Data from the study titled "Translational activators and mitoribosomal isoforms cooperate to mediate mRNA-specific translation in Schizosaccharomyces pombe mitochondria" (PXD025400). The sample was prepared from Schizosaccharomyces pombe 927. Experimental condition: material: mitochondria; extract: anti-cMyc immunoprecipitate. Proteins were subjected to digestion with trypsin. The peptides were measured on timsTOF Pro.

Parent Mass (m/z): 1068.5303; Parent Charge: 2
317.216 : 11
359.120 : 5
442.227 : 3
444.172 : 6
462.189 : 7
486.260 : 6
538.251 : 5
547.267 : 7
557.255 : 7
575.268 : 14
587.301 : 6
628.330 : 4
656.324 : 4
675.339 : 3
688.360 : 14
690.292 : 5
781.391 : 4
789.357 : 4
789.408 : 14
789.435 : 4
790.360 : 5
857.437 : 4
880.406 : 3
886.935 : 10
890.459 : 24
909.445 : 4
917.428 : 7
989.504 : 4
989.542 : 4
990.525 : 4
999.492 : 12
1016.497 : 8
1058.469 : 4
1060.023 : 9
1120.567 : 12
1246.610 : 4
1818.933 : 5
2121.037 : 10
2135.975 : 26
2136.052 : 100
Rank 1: STESGIVDQVMVTTNQEGLK - 0.99
Modifications: none; Molecular formula: C88H150N24O35S; Theoretical neutral mass: 2135.0416 Da; Precursor mass error: +2.1 ppm; Source protein: DNA-directed RNA polymerase II subunit RPB2 (rpb2, Q02061); Species: Schizosaccharomyces pombe; Order not shown by the fragments: S1-E3, S4-G5, V7-D8, N15-E17, G18-K20
Matched peaks:
* 2136.052 = prec
* 890.459 = y8
* 688.360 = y6
* 575.268 = b6
* 789.408 = y7
* 1120.567 = y10
* 317.216 = y3
* 1060.023 = prec-NH3^2+
* 1016.497 = b10
* 917.428 = b9
* 557.255 = b6-H2O
* 462.189 = b5
* 444.172 = b5-H2O
* 1818.933 = y17
* 781.391 = y14^2+
* 857.437 = y16-H2O^2+
* 656.324 = b7-H2O
* 789.357 = b8
* 989.542 = y9
* 1246.610 = b12
* 442.227 = VDQV internal